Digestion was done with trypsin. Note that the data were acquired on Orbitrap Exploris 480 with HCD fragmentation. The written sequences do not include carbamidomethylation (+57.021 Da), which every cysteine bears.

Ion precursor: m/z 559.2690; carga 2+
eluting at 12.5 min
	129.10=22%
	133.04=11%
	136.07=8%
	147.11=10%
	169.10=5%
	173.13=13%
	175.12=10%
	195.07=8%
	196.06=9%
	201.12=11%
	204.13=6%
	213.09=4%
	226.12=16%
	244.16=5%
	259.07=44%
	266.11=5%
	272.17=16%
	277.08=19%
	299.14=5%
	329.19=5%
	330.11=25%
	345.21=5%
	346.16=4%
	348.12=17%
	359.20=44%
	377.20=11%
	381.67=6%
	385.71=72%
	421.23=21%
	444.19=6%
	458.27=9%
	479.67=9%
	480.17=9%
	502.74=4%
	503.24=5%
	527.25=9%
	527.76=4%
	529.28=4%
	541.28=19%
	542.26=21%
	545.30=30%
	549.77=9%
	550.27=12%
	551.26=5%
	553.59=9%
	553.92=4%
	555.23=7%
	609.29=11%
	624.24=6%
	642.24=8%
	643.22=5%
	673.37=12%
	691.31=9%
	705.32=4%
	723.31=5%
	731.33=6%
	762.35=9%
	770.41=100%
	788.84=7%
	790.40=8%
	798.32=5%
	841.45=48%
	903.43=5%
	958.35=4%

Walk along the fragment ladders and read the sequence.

A precursor at m/z 559.2690 with charge 2+ means a neutral mass of 1116.523 Da.

From the C-terminus, the y series, with water plus one proton (19.018) as its origin:
y1 175.12: +156.10 = R
y2 272.17: +97.05 = P
y3 359.20: +87.03 = S
y4 458.27: +99.07 = V
y5 545.30: +87.03 = S
y7 770.41: +225.11 = a gap consistent with P + Q
y8 841.45: +71.04 = A
Mass difference, last y ion to MH+: 276.08 = a gap consistent with E + M(+15.99)

For the b series, read from the N-terminus and start from a proton (1.007):
b2 277.08: +276.07 = a gap consistent with E + M(+15.99)
b3 348.12: +71.04 = A

The steps fix (276.07 Da)A(225.11 Da)SVSPR, where a mass stands for residues that they leave open.

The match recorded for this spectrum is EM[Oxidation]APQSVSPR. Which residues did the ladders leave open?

EM[Oxidation] weighs 276.078, for the gap of 276.07.
PQ weighs 225.111, for the gap of 225.11.
Its calculated mass is 1116.523 Da, and the precursor gives 1116.523.

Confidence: 0.99
Matched peaks: 175.12 y1+; 272.17 y2+; 359.20 y3+; 458.27 y4+; 545.30 y5+; 770.41 y7+; 385.71 y7++; 841.45 y8+; 421.23 y8++; 277.08 b2+; 348.12 b3+; 377.20 y7-NH3++; 213.09 b2-CH4SO+; 259.07 b2-H2O+; 330.11 b3-H2O+; 169.10 internal AP; 226.12 internal PQ; 444.19 internal M[Oxidation]APQ